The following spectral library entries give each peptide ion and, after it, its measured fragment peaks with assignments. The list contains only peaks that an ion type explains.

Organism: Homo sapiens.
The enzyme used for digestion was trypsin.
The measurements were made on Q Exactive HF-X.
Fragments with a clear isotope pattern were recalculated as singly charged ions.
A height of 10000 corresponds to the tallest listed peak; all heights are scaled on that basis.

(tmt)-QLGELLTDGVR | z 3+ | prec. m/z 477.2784
* 102.055 -> 885 [imm. E]
* 112.087 -> 326 [imm. R-NH3]
* 157.098 -> 326 [internal GV]
* 158.093 -> 1309 [y1-NH3+]
* 175.119 -> 3386 [y1+]
* 187.072 -> 694 [internal GE]
* 187.145 -> 258 [internal LT-CO]
* 197.129 -> 287 [internal LT-H2O]
* 199.072 -> 165 [internal TD-H2O]
* 215.140 -> 408 [internal LT]
* 217.083 -> 449 [internal TD]
* 230.171 -> 2567 [intact tag]
* 257.161 -> 299 [y2-NH3+]
* 272.124 -> 191 [internal DGV]
* 274.104 -> 713 [internal TDG]
* 274.188 -> 164 [y2+]
* 314.183 -> 676 [y3-NH3+]
* 330.234 -> 899 [a1+]
* 331.210 -> 7556 [y3+]
* 358.230 -> 4641 [b1+]
* 373.173 -> 163 [internal TDGV]
* 429.210 -> 295 [y4-NH3+]
* 443.319 -> 394 [a2+]
* 446.237 -> 1738 [y4+]
* 471.314 -> 2289 [b2+]
* 528.336 -> 3747 [b3+]
* 530.258 -> 246 [y5-NH3+]
* 547.285 -> 4941 [y5+]
* 629.384 -> 2884 [a4+]
* 642.358 -> 755 [y6-H2O+]
* 657.379 -> 10000 [b4+]
* 660.369 -> 2020 [y6+]
* 742.469 -> 626 [a5+]
* 770.463 -> 2138 [b5+]
* 773.454 -> 465 [y7+]
Assignment confidence: confident

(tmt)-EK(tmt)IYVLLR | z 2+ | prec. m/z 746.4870
* 102.055 -> 530 [imm. E]
* 112.087 -> 300 [imm. R-NH3]
* 136.076 -> 1108 [imm. Y]
* 158.093 -> 552 [y1-NH3+]
* 175.120 -> 4636 [y1+]
* 230.171 -> 10000 [intact tag]
* 271.176 -> 428 [y2-NH3+]
* 288.204 -> 270 [y2+]
* 331.219 -> 1555 [a1+]
* 359.214 -> 2043 [b1+]
* 401.287 -> 475 [y3+]
* 594.384 -> 697 [b6-NH3++]
* 829.558 -> 965 [b3+]
* 964.627 -> 691 [a4+]
* 992.622 -> 2668 [b4+]
* 1063.695 -> 956 [a5+]
* 1091.691 -> 3205 [b5+]
* 1133.764 -> 569 [y7+]
* 1204.775 -> 2521 [b6+]
* 1317.870 -> 362 [b7+]
Assignment confidence: probable
Lower-ranked matches: (tmt)-EIK(tmt)YVLLR (unlikely)

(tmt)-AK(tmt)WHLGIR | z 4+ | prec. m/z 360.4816
* 110.072 -> 2212 [imm. H]
* 158.093 -> 843 [y1-NH3+]
* 159.092 -> 777 [imm. W]
* 175.119 -> 2772 [y1+]
* 230.171 -> 10000 [intact tag]
* 271.177 -> 680 [y2-NH3+]
* 273.213 -> 7723 [a1+]
* 288.204 -> 556 [y2+]
* 301.208 -> 399 [b1+]
* 328.199 -> 371 [y3-NH3+]
* 345.225 -> 3181 [y3+]
* 458.310 -> 2816 [y4+]
* 630.472 -> 1688 [a2+]
* 658.467 -> 1980 [b2+]
* 816.552 -> 2099 [a3+]
* 844.547 -> 974 [b3+]
Assignment confidence: confident

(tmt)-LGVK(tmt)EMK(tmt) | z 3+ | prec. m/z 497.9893
* 230.171 -> 5962 [intact tag]
* 315.260 -> 817 [a1+]
* 343.255 -> 988 [b1+]
* 376.276 -> 1183 [y1+]
* 400.277 -> 629 [b2+]
* 471.351 -> 275 [a3+]
* 507.317 -> 851 [y2+]
* 636.361 -> 649 [y3+]
* 856.602 -> 239 [b4+]
* 957.652 -> 336 [a5+]
* 985.648 -> 635 [b5+]
* 993.621 -> 395 [y4+]
* 1092.688 -> 123 [y5+]
* 1116.688 -> 245 [b6+]
* 1149.709 -> 2007 [y6+]
* 1491.957 -> 10000 [prec+]
Assignment confidence: confident

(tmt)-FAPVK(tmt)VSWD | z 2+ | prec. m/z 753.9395
* 120.081 -> 637 [imm. F]
* 159.092 -> 311 [imm. W]
* 230.171 -> 10000 [intact tag]
* 349.244 -> 2111 [a1+]
* 377.239 -> 4248 [b1+]
* 420.282 -> 1232 [a2+]
* 448.277 -> 3313 [b2+]
* 545.330 -> 317 [b3+]
* 554.388 -> 814 [internal PVK(tmt)]
* 616.404 -> 372 [a4+]
* 625.425 -> 572 [internal APVK(tmt)]
* 644.399 -> 735 [b4+]
* 653.456 -> 564 [internal PVK(tmt)V]
* 740.489 -> 277 [internal PVK(tmt)VS]
* 863.485 -> 781 [y5+]
* 973.661 -> 596 [a5+]
* 1001.657 -> 2100 [b5+]
* 1059.606 -> 1655 [y7+]
* 1072.731 -> 793 [a6+]
* 1100.726 -> 1089 [b6+]
* 1130.644 -> 723 [y8+]
* 1159.762 -> 431 [a7+]
* 1169.749 -> 246 [b7-H2O+]
* 1187.758 -> 1104 [b7+]
* 1506.876 -> 3269 [prec+]
Assignment confidence: confident